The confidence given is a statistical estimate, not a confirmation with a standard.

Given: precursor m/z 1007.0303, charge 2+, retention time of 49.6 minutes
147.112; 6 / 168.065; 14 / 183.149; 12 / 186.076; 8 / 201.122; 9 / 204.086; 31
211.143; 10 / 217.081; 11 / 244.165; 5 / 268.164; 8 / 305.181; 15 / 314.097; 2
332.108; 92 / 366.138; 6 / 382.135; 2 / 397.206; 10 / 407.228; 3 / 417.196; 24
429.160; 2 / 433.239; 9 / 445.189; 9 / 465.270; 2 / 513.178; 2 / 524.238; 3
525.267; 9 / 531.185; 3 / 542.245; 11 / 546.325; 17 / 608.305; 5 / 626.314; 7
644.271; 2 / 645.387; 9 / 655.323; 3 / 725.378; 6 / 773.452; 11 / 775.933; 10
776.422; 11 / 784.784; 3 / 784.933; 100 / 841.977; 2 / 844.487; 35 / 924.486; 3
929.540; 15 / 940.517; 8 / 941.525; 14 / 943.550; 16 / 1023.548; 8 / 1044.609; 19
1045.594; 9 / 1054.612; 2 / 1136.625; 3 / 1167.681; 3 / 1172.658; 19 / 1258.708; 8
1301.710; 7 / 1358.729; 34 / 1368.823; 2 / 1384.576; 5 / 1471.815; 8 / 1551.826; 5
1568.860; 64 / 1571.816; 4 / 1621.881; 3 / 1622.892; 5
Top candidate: TDDIPLGEQTVAQVLQSAK (99%)
Modified residues: none
Calculated mass: 2012.0426 Da
Mass error: +1.7 ppm
Protein's organism: Nezara viridula
Observed mass: 2012.046 Da
Residues the ladder does not order: T1-D2, S17-A18
Peak identities: 147.112 y1, 183.149 internal IP-CO, 201.122 y2-NH3, 211.143 internal IP, 217.081 b2, 268.164 internal PLG, 305.181 y3, 314.097 b3-H2O, 332.108 b3, 397.206 internal PLGE, 417.196 a4, 433.239 y4, 445.189 b4, 524.238 b5-H2O, 525.267 internal PLGEQ, 542.245 b5, 546.325 y5, 626.314 internal PLGEQT, 645.387 y6, 655.323 b6, 773.452 y7, 775.933 y15-H2O++, 776.422 y15-NH3++, 784.933 y15++, 844.487 y8, 943.550 y9, 1044.609 y10, 1172.658 y11, 1301.710 y12, 1358.729 y13, 1471.815 y14, 1551.826 y15-NH3, 1568.860 y15

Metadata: Species: Nezara viridula. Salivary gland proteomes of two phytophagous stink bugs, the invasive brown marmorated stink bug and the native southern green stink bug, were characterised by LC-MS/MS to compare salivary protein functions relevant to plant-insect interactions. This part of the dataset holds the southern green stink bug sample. Experimental condition: material: salivary glands; sex and stage: mature female; extract: soluble protein extract, trypsin digest. Proteins were digested with trypsin. What were the spectra measured on? Q Exactive Plus.